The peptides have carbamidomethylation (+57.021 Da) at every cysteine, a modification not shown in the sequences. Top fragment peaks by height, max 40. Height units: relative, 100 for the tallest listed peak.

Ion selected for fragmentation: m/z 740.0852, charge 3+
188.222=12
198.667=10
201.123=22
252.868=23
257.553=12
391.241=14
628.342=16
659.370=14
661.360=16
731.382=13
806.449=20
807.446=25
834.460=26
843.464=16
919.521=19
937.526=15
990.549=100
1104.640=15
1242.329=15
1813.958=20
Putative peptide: EGVVYIPLMLLGVVCAIMLK (confidence 0.60)
Fragment assignments:
990.549  y9+
834.460  y7+
661.360  b6+
391.241  y3+

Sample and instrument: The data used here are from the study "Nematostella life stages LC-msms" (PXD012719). Organism(s): Nematostella vectensis. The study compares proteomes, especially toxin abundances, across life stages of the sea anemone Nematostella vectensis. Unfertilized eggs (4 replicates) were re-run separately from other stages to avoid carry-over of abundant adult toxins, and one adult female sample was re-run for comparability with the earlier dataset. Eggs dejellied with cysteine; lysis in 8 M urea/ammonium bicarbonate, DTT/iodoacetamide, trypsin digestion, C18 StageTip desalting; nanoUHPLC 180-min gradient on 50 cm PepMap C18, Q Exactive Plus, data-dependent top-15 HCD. Cleaved with trypsin. Charge deconvolution was applied to those fragments whose charge was readable.